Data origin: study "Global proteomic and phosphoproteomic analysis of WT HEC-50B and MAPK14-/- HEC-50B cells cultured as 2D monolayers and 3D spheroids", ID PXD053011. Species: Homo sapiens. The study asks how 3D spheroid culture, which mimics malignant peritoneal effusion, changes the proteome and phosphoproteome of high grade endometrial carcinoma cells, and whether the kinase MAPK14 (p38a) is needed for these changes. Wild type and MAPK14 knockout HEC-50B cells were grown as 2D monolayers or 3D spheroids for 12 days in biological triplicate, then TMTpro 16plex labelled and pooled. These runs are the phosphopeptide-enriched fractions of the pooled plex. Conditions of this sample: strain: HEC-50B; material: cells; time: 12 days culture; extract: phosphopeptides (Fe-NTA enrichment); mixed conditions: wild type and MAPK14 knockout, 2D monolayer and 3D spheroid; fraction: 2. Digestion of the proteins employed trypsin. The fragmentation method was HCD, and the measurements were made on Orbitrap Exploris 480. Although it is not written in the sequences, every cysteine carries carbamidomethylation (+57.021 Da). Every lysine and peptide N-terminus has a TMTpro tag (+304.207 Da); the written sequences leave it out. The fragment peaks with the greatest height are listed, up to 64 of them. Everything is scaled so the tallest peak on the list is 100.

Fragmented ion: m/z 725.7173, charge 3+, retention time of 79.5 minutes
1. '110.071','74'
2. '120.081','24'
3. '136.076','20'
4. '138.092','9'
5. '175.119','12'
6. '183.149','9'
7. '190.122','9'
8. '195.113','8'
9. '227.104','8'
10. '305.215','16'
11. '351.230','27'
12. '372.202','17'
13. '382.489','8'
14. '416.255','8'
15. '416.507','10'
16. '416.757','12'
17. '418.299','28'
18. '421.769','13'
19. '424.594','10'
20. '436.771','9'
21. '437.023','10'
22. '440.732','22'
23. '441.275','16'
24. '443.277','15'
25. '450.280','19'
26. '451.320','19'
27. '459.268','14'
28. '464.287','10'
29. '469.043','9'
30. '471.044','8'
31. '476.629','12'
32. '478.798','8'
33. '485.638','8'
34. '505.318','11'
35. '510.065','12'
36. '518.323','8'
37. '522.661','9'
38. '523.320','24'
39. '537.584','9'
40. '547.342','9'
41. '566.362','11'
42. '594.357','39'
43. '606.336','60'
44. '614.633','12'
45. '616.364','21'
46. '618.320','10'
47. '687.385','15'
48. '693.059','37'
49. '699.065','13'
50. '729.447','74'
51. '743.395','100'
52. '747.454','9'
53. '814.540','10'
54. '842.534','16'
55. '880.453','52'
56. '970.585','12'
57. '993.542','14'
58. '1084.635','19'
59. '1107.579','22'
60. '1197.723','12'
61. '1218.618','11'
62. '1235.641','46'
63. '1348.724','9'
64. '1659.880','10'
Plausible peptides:
  IES[Phospho]LIGANLHHFNLGR (prob. 99%)
PTMs: phosphorylation on S3
Chemical formula: C88[13C]7H153N26[15N]2O28P
Theoretical neutral mass: 2174.1322 Da
Share of listed intensity explained: 61%
Bonds covered: 11 of 15
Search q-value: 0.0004
Source protein: Integral membrane protein DGCR2/IDD (DGCR2, P98153)
Matched peaks:
1. '110.071','74' = Imm-H
2. '120.081','24' = Imm-F
3. '136.076','20' = unassigned
4. '138.092','9' = unassigned
5. '175.119','12' = y1+
6. '183.149','9' = unassigned
7. '190.122','9' = unassigned
8. '195.113','8' = unassigned
9. '227.104','8' = unassigned
10. '305.215','16' = tag ion
11. '351.230','27' = unassigned
12. '372.202','17' = y6++
13. '382.489','8' = unassigned
14. '416.255','8' = unassigned
15. '416.507','10' = unassigned
16. '416.757','12' = unassigned
17. '418.299','28' = b1+
18. '421.769','13' = unassigned
19. '424.594','10' = unassigned
20. '436.771','9' = unassigned
21. '437.023','10' = unassigned
22. '440.732','22' = y7++
23. '441.275','16' = unassigned
24. '443.277','15' = unassigned
25. '450.280','19' = unassigned
26. '451.320','19' = unassigned
27. '459.268','14' = y4+
28. '464.287','10' = unassigned
29. '469.043','9' = unassigned
30. '471.044','8' = unassigned
31. '476.629','12' = unassigned
32. '478.798','8' = unassigned
33. '485.638','8' = unassigned
34. '505.318','11' = unassigned
35. '510.065','12' = unassigned
36. '518.323','8' = unassigned
37. '522.661','9' = unassigned
38. '523.320','24' = unassigned
39. '537.584','9' = unassigned
40. '547.342','9' = b2+
41. '566.362','11' = unassigned
42. '594.357','39' = unassigned
43. '606.336','60' = y5+
44. '614.633','12' = unassigned
45. '616.364','21' = b3-H3PO4+
46. '618.320','10' = y11++
47. '687.385','15' = unassigned
48. '693.059','37' = precursor-H3PO4+++
49. '699.065','13' = unassigned
50. '729.447','74' = b4-H3PO4+
51. '743.395','100' = y6+
52. '747.454','9' = unassigned
53. '814.540','10' = unassigned
54. '842.534','16' = b5-H3PO4+
55. '880.453','52' = y7+
56. '970.585','12' = b7-H3PO4+
57. '993.542','14' = y8+
58. '1084.635','19' = b8-H3PO4+
59. '1107.579','22' = y9+
60. '1197.723','12' = b9-H3PO4+
61. '1218.618','11' = y11-NH3+
62. '1235.641','46' = y11+
63. '1348.724','9' = y12+
64. '1659.880','10' = y15-H3PO4+